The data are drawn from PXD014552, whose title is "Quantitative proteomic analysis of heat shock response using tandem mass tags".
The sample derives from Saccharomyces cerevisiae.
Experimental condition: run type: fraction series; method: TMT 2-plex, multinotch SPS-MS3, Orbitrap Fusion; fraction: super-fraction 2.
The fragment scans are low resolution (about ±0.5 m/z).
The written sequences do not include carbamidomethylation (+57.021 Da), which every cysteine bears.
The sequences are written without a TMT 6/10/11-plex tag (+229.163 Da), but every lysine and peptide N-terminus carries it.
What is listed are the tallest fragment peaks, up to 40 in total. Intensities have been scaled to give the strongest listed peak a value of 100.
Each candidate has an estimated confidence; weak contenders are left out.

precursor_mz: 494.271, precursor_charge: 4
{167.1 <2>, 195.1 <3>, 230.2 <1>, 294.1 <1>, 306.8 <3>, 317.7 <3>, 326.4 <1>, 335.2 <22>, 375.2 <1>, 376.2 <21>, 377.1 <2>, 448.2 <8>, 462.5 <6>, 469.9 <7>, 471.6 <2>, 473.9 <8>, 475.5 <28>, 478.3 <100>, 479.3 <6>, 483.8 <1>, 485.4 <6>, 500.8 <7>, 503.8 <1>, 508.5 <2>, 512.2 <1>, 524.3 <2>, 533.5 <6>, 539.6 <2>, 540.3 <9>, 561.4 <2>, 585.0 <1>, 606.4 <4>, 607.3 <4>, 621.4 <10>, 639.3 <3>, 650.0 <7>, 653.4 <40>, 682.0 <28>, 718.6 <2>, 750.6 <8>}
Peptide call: GM[Oxidation]VFNREPEGHVK, firm
PTMs: oxidation on M2
Formula: C81[13C]8H142N22[15N]2O24S
Theoretical neutral mass: 1973.0559 Da
Share of listed intensity explained: 47%
Organism: Saccharomyces cerevisiae
Precursor neutral mass: 1973.055 Da
Fragment ions: 376.2 is y1 | 475.5 is y2 | 306.8 is y3^2+ | 335.2 is y4^2+ | 448.2 is y6^2+ | 533.5 is b3 | 540.3 is b7^2+ | 653.4 is b9^2+ | 682.0 is b10^2+ | 750.6 is b11^2+ | 377.1 is y1 iso1